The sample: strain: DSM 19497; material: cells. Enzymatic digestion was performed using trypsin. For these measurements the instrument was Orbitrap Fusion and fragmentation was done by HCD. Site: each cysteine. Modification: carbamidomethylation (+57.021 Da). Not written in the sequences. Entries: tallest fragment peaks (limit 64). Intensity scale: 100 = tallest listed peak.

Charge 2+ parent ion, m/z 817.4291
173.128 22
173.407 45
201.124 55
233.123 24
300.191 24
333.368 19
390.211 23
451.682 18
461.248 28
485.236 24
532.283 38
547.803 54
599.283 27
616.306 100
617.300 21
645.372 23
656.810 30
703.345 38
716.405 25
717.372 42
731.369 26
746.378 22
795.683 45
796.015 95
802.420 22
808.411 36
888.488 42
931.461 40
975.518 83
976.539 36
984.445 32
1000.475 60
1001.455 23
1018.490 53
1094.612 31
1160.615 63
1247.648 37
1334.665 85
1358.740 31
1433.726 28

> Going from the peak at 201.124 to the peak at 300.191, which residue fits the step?
Gap 99.067: valine (V), residue mass 99.068.

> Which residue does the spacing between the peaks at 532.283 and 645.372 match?
With a residue mass of 113.084, leucine or isoleucine (L/I) matches the gap of 113.089.

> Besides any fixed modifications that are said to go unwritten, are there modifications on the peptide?
Nope.

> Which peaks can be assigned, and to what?
390.21 (y3 +TNR); 461.25 (y4 +A); 532.28 (y5 +A); 645.37 (y6 +L); 716.41 (y7 +A); 888.49 (y9 +AT); 975.52 (y10 +S); 1160.62 (y12 +GQ); 1247.65 (y13 +S); 1334.67 (y14 +S); 1433.73 (y15 +V); 717.37 (y15 2+); 201.12 (b2 +TV); 300.19 (b3 +V); 746.38 (b8); 173.13 (a2); 808.41 (precursor-H2O 2+)

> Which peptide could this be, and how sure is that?
TVVSSGQSATALAATNR
Confidence: 99%

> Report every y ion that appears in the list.
y3, y4, y5, y6, y7, y9, y10, y12, y13, y14 and y15.

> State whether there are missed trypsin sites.
No site was missed.

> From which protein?
NMT1/THI5 like protein (FEAC_16880, A0A0D8FTJ8), residues 75 to 91.